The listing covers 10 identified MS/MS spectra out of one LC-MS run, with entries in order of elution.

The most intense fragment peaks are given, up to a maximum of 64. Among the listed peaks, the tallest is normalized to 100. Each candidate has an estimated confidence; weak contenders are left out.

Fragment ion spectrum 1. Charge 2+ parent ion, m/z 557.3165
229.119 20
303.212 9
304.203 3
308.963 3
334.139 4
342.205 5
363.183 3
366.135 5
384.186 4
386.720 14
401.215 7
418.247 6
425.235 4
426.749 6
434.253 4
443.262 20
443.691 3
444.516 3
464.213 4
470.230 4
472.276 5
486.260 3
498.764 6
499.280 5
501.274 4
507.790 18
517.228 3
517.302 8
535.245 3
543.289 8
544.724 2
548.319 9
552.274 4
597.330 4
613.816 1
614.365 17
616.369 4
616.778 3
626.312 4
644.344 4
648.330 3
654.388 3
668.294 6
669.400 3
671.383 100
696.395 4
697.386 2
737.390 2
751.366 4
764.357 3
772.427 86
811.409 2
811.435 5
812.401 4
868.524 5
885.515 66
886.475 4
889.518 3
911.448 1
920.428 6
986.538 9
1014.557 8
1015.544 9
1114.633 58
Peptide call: VEITGPVDRK
Confidence: 99%
Next best: none
Chemical formula: C48H84N14O16; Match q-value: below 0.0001
Annotated peaks:
229.119 20 b2
303.212 9 y2
304.203 3 unassigned
308.963 3 unassigned
334.139 4 unassigned
342.205 5 b3
363.183 3 unassigned
366.135 5 unassigned
384.186 4 unassigned
386.720 14 y7(2+)
401.215 7 y3-NH3
418.247 6 y3
425.235 4 b4-H2O
426.749 6 unassigned
434.253 4 y8-H2O(2+)
443.262 20 y8(2+)
443.691 3 unassigned
444.516 3 unassigned
464.213 4 unassigned
470.230 4 unassigned
472.276 5 unassigned
486.260 3 unassigned
498.764 6 unassigned
499.280 5 unassigned
501.274 4 unassigned
507.790 18 y9(2+)
517.228 3 unassigned
517.302 8 y4
535.245 3 unassigned
543.289 8 unassigned
544.724 2 unassigned
548.319 9 precursor-H2O(2+)
552.274 4 unassigned
597.330 4 b6
613.816 1 unassigned
614.365 17 y5
616.369 4 unassigned
616.778 3 unassigned
626.312 4 unassigned
644.344 4 unassigned
648.330 3 unassigned
654.388 3 unassigned
668.294 6 unassigned
669.400 3 unassigned
671.383 100 y6
696.395 4 b7
697.386 2 unassigned
737.390 2 unassigned
751.366 4 unassigned
764.357 3 unassigned
772.427 86 y7
811.409 2 b8
811.435 5 unassigned
812.401 4 unassigned
868.524 5 unassigned
885.515 66 y8
886.475 4 unassigned
889.518 3 unassigned
911.448 1 unassigned
920.428 6 unassigned
986.538 9 unassigned
1014.557 8 y9
1015.544 9 unassigned
1114.633 58 unassigned

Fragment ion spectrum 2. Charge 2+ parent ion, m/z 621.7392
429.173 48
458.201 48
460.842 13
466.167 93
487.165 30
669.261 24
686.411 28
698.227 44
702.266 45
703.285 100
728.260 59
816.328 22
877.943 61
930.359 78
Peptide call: EDNTNQGGGGM[+15.9949]F
Confidence: 90%
Next best: none
Chemical formula: C48H71N15O22S; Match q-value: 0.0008
Annotated peaks:
429.173 48 unassigned
458.201 48 int. NTNQ
460.842 13 unassigned
466.167 93 unassigned
487.165 30 unassigned
669.261 24 y7
686.411 28 unassigned
698.227 44 unassigned
702.266 45 b6
703.285 100 unassigned
728.260 59 unassigned
816.328 22 b8
877.943 61 unassigned
930.359 78 b10

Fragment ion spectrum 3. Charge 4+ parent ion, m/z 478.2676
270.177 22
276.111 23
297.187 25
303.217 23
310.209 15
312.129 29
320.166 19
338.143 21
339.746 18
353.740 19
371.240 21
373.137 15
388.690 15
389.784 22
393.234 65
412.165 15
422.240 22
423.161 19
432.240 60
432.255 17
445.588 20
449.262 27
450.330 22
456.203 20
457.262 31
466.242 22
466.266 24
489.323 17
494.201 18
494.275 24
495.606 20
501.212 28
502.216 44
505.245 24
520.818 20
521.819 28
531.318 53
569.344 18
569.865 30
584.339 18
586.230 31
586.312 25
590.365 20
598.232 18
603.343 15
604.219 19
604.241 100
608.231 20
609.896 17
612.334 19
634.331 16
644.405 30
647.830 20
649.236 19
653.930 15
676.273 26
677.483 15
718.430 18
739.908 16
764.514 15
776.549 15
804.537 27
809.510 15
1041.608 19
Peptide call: SSHYEAPIRKPLVIGDK
Confidence: 99%
Next best: none
Chemical formula: C86H140N24O25; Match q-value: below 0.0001
Annotated peaks:
270.177 22 unassigned
276.111 23 unassigned
297.187 25 unassigned
303.217 23 unassigned
310.209 15 unassigned
312.129 29 b3
320.166 19 unassigned
338.143 21 b6(2+)
339.746 18 unassigned
353.740 19 unassigned
371.240 21 unassigned
373.137 15 unassigned
388.690 15 unassigned
389.784 22 unassigned
393.234 65 unassigned
412.165 15 unassigned
422.240 22 unassigned
423.161 19 unassigned
432.240 60 y4
432.255 17 unassigned
445.588 20 unassigned
449.262 27 unassigned
450.330 22 unassigned
456.203 20 unassigned
457.262 31 unassigned
466.242 22 unassigned
466.266 24 unassigned
489.323 17 unassigned
494.201 18 unassigned
494.275 24 unassigned
495.606 20 unassigned
501.212 28 int. HYEA
502.216 44 unassigned
505.245 24 unassigned
520.818 20 unassigned
521.819 28 unassigned
531.318 53 y5
569.344 18 unassigned
569.865 30 y10(2+)
584.339 18 unassigned
586.230 31 b5-H2O
586.312 25 unassigned
590.365 20 unassigned
598.232 18 unassigned
603.343 15 unassigned
604.219 19 unassigned
604.241 100 b5
608.231 20 unassigned
609.896 17 unassigned
612.334 19 unassigned
634.331 16 unassigned
644.405 30 y6
647.830 20 unassigned
649.236 19 unassigned
653.930 15 unassigned
676.273 26 unassigned
677.483 15 unassigned
718.430 18 y13(2+)
739.908 16 b13(2+)
764.514 15 unassigned
776.549 15 unassigned
804.537 27 unassigned
809.510 15 unassigned
1041.608 19 unassigned

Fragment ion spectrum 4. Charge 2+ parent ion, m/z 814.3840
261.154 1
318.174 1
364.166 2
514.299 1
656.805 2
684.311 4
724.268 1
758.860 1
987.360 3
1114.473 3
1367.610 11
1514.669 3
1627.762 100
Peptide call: IFGPVKDFEC[+57.0215]AC[+57.0215]GK
Confidence: 90%
Next best: none
Chemical formula: C72H110N18O21S2; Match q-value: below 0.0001
Annotated peaks:
261.154 1 unassigned
318.174 1 unassigned
364.166 2 y3
514.299 1 b5
656.805 2 unassigned
684.311 4 y12(2+)
724.268 1 y6
758.860 1 unassigned
987.360 3 unassigned
1114.473 3 y9
1367.610 11 y12
1514.669 3 y13
1627.762 100 precursor

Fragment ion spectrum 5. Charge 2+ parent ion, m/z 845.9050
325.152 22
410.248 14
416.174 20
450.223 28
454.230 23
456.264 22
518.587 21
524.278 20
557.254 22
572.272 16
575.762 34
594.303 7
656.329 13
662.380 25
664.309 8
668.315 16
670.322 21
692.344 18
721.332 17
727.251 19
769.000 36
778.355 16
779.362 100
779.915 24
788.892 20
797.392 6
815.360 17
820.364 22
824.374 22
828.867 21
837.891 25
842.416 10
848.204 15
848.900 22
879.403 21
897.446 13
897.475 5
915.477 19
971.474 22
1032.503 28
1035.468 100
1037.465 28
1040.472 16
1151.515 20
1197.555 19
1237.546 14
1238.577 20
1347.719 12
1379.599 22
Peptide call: GGLNLSNWAGGDVSDTK
Confidence: 90%
Next best: none
Chemical formula: C71H111N21O27; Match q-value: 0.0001
Annotated peaks:
325.152 22 b4-NH3
410.248 14 unassigned
416.174 20 unassigned
450.223 28 y4
454.230 23 unassigned
456.264 22 unassigned
518.587 21 unassigned
524.278 20 b6-H2O
557.254 22 unassigned
572.272 16 unassigned
575.762 34 unassigned
594.303 7 unassigned
656.329 13 b7
662.380 25 unassigned
664.309 8 y6
668.315 16 unassigned
670.322 21 unassigned
692.344 18 unassigned
721.332 17 y7
727.251 19 unassigned
769.000 36 unassigned
778.355 16 y8
779.362 100 unassigned
779.915 24 unassigned
788.892 20 y15(2+)
797.392 6 unassigned
815.360 17 unassigned
820.364 22 unassigned
824.374 22 unassigned
828.867 21 unassigned
837.891 25 unassigned
842.416 10 b8
848.204 15 unassigned
848.900 22 unassigned
879.403 21 unassigned
897.446 13 unassigned
897.475 5 unassigned
915.477 19 unassigned
971.474 22 unassigned
1032.503 28 unassigned
1035.468 100 y10
1037.465 28 unassigned
1040.472 16 unassigned
1151.515 20 unassigned
1197.555 19 unassigned
1237.546 14 unassigned
1238.577 20 unassigned
1347.719 12 unassigned
1379.599 22 unassigned

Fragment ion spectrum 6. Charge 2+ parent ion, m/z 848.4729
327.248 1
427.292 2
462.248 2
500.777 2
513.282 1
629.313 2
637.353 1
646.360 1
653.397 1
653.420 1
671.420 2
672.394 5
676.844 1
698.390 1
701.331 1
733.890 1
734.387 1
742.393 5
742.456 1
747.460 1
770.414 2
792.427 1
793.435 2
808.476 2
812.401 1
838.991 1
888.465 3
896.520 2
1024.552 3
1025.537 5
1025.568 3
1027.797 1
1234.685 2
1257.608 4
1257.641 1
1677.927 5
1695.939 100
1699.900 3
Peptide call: IVLLTMHSEPLTVDK
Confidence: 90%
Next best: none
Chemical formula: C76H130N18O23S; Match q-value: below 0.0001
Annotated peaks:
327.248 1 unassigned
427.292 2 int. VLLT
462.248 2 y4
500.777 2 unassigned
513.282 1 unassigned
629.313 2 y11(2+)
637.353 1 unassigned
646.360 1 unassigned
653.397 1 b6-H2O
653.420 1 unassigned
671.420 2 b6
672.394 5 y6
676.844 1 y12-H2O(2+)
698.390 1 unassigned
701.331 1 unassigned
733.890 1 y13-NH3(2+)
734.387 1 y13-NH3(2+)+i
742.393 5 y13(2+)
742.456 1 unassigned
747.460 1 unassigned
770.414 2 unassigned
792.427 1 unassigned
793.435 2 unassigned
808.476 2 b7
812.401 1 unassigned
838.991 1 unassigned
888.465 3 y8
896.520 2 unassigned
1024.552 3 b9
1025.537 5 y9
1025.568 3 unassigned
1027.797 1 unassigned
1234.685 2 b11
1257.608 4 y11
1257.641 1 unassigned
1677.927 5 unassigned
1695.939 100 precursor
1699.900 3 unassigned

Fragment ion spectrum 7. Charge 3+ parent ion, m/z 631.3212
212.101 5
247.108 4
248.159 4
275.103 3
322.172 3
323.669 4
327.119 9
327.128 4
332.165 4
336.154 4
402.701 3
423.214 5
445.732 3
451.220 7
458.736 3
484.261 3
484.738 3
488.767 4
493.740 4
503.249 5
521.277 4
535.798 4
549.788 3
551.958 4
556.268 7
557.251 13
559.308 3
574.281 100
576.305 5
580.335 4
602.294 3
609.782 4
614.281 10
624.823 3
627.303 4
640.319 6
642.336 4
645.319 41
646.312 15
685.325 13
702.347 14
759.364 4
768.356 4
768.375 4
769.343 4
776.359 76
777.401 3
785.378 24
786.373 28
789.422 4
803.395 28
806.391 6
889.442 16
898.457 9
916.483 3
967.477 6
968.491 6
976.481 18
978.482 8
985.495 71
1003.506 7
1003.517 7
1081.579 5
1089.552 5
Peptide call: QPLEYATISIMAPNDTK
Confidence: 99%
Next best: none
Chemical formula: C83H134N20O28S; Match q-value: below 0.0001
Annotated peaks:
212.101 5 int. PN
247.108 4 unassigned
248.159 4 y2
275.103 3 unassigned
322.172 3 b3-NH3
323.669 4 unassigned
327.119 9 unassigned
327.128 4 int. PND
332.165 4 int. SIM
336.154 4 int. YAT
402.701 3 unassigned
423.214 5 unassigned
445.732 3 unassigned
451.220 7 b4-NH3
458.736 3 unassigned
484.261 3 unassigned
484.738 3 unassigned
488.767 4 unassigned
493.740 4 unassigned
503.249 5 int. PLEY
521.277 4 unassigned
535.798 4 unassigned
549.788 3 unassigned
551.958 4 unassigned
556.268 7 y5-H2O
557.251 13 y5-NH3
559.308 3 unassigned
574.281 100 y5
576.305 5 unassigned
580.335 4 unassigned
602.294 3 unassigned
609.782 4 unassigned
614.281 10 b5-NH3
624.823 3 unassigned
627.303 4 y6-H2O
640.319 6 unassigned
642.336 4 unassigned
645.319 41 y6
646.312 15 unassigned
685.325 13 b6-NH3
702.347 14 b6
759.364 4 unassigned
768.356 4 unassigned
768.375 4 y14-H2O(2+)
769.343 4 unassigned
776.359 76 y7
777.401 3 unassigned
785.378 24 b7-H2O
786.373 28 b7-NH3
789.422 4 unassigned
803.395 28 b7
806.391 6 unassigned
889.442 16 y8
898.457 9 b8-H2O
916.483 3 b8
967.477 6 unassigned
968.491 6 unassigned
976.481 18 y9
978.482 8 unassigned
985.495 71 b9-H2O
1003.506 7 b9
1003.517 7 unassigned
1081.579 5 unassigned
1089.552 5 y10

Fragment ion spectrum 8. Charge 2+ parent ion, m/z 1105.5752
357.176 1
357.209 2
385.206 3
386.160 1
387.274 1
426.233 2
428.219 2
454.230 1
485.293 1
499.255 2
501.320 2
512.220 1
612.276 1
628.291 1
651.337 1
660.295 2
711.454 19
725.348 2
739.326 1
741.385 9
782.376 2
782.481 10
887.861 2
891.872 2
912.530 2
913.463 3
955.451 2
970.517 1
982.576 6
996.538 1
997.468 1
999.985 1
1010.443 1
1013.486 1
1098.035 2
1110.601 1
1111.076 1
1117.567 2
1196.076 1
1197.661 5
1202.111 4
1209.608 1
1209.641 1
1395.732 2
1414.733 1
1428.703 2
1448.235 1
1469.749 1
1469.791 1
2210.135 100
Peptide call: AEALNELGNTSQAEAPLNLVR
Confidence: 99%
Next best: none
Chemical formula: C93H156N28O34; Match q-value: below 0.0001
Annotated peaks:
357.176 1 int. LNE
357.209 2 unassigned
385.206 3 b4
386.160 1 unassigned
387.274 1 y3
426.233 2 unassigned
428.219 2 int. EALN
454.230 1 unassigned
485.293 1 unassigned
499.255 2 b5
501.320 2 y4
512.220 1 unassigned
612.276 1 unassigned
628.291 1 b6
651.337 1 unassigned
660.295 2 unassigned
711.454 19 y6
725.348 2 unassigned
739.326 1 unassigned
741.385 9 b7
782.376 2 unassigned
782.481 10 y7
887.861 2 unassigned
891.872 2 unassigned
912.530 2 unassigned
913.463 3 y17(2+)
955.451 2 unassigned
970.517 1 unassigned
982.576 6 y9
996.538 1 y19-H2O(2+)
997.468 1 unassigned
999.985 1 unassigned
1010.443 1 unassigned
1013.486 1 b10
1098.035 2 unassigned
1110.601 1 unassigned
1111.076 1 unassigned
1117.567 2 unassigned
1196.076 1 unassigned
1197.661 5 y11
1202.111 4 unassigned
1209.608 1 unassigned
1209.641 1 unassigned
1395.732 2 y13-NH3
1414.733 1 unassigned
1428.703 2 unassigned
1448.235 1 unassigned
1469.749 1 unassigned
1469.791 1 y14
2210.135 100 unassigned

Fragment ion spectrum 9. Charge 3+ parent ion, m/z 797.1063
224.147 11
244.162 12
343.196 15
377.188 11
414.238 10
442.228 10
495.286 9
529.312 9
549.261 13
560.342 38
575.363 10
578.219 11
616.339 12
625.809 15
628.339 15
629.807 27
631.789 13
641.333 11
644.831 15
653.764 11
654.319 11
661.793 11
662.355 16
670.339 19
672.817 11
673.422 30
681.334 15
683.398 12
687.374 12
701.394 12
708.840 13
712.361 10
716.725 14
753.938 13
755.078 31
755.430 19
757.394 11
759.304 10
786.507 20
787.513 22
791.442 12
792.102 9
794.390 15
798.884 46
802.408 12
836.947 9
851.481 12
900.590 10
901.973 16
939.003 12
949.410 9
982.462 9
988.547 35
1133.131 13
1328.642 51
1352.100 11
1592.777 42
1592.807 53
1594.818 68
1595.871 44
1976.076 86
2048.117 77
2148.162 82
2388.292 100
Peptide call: GALTAVDQQSKEFDILIGDIKK
Confidence: 90%
Next best: none
Chemical formula: C106H177N27O35; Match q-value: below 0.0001
Annotated peaks:
224.147 11 unassigned
244.162 12 unassigned
343.196 15 b4
377.188 11 unassigned
414.238 10 b5
442.228 10 unassigned
495.286 9 b6-H2O
529.312 9 unassigned
549.261 13 unassigned
560.342 38 y5
575.363 10 unassigned
578.219 11 unassigned
616.339 12 unassigned
625.809 15 unassigned
628.339 15 b7
629.807 27 unassigned
631.789 13 unassigned
641.333 11 unassigned
644.831 15 unassigned
653.764 11 unassigned
654.319 11 unassigned
661.793 11 unassigned
662.355 16 unassigned
670.339 19 unassigned
672.817 11 unassigned
673.422 30 y6
681.334 15 unassigned
683.398 12 unassigned
687.374 12 unassigned
701.394 12 y12-NH3(2+)
708.840 13 unassigned
712.361 10 unassigned
716.725 14 y19(3+)
753.938 13 unassigned
755.078 31 unassigned
755.430 19 unassigned
757.394 11 unassigned
759.304 10 unassigned
786.507 20 y7
787.513 22 unassigned
791.442 12 precursor-NH3(3+)
792.102 9 unassigned
794.390 15 unassigned
798.884 46 unassigned
802.408 12 b15(2+)
836.947 9 unassigned
851.481 12 unassigned
900.590 10 unassigned
901.973 16 unassigned
939.003 12 y16(2+)
949.410 9 unassigned
982.462 9 unassigned
988.547 35 y17(2+)
1133.131 13 unassigned
1328.642 51 unassigned
1352.100 11 unassigned
1592.777 42 unassigned
1592.807 53 unassigned
1594.818 68 unassigned
1595.871 44 unassigned
1976.076 86 y17
2048.117 77 unassigned
2148.162 82 y19
2388.292 100 unassigned

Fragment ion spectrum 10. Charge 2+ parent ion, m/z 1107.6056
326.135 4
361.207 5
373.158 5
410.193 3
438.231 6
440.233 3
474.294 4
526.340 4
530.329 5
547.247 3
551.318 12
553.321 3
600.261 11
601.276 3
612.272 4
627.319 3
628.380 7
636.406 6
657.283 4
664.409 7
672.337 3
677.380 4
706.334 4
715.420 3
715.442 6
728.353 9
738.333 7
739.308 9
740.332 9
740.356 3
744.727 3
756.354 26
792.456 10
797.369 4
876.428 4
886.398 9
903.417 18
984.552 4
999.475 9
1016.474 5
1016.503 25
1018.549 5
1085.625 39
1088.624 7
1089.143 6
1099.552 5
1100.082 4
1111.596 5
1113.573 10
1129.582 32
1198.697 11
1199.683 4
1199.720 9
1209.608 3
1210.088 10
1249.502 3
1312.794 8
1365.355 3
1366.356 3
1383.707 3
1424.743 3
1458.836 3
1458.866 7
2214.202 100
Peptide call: VEQNEGVFIIPSSVQIIVDK
Confidence: 90%
Next best: none
Chemical formula: C100H164N24O32; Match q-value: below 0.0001
Annotated peaks:
326.135 4 unassigned
361.207 5 y3
373.158 5 unassigned
410.193 3 unassigned
438.231 6 unassigned
440.233 3 unassigned
474.294 4 y4
526.340 4 unassigned
530.329 5 unassigned
547.247 3 unassigned
551.318 12 unassigned
553.321 3 unassigned
600.261 11 b5
601.276 3 unassigned
612.272 4 unassigned
627.319 3 unassigned
628.380 7 unassigned
636.406 6 unassigned
657.283 4 b6
664.409 7 unassigned
672.337 3 unassigned
677.380 4 unassigned
706.334 4 unassigned
715.420 3 unassigned
715.442 6 y6
728.353 9 a7
738.333 7 b7-H2O
739.308 9 unassigned
740.332 9 unassigned
740.356 3 unassigned
744.727 3 unassigned
756.354 26 b7
792.456 10 unassigned
797.369 4 unassigned
876.428 4 unassigned
886.398 9 b8-NH3
903.417 18 b8
984.552 4 y18-H2O(2+)
999.475 9 b9-NH3
1016.474 5 unassigned
1016.503 25 b9
1018.549 5 unassigned
1085.625 39 y10
1088.624 7 unassigned
1089.143 6 unassigned
1099.552 5 unassigned
1100.082 4 unassigned
1111.596 5 b10-H2O
1113.573 10 unassigned
1129.582 32 b10
1198.697 11 y11
1199.683 4 unassigned
1199.720 9 unassigned
1209.608 3 b11-NH3
1210.088 10 unassigned
1249.502 3 unassigned
1312.794 8 unassigned
1365.355 3 unassigned
1366.356 3 unassigned
1383.707 3 unassigned
1424.743 3 unassigned
1458.836 3 unassigned
1458.866 7 y13
2214.202 100 precursor

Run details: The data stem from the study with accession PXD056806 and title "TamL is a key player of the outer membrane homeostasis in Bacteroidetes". Sample from Flavobacterium johnsoniae. Sample details: medium: CYE medium. Protein cleavage by trypsin. Mass spectrometer used: timsTOF Pro.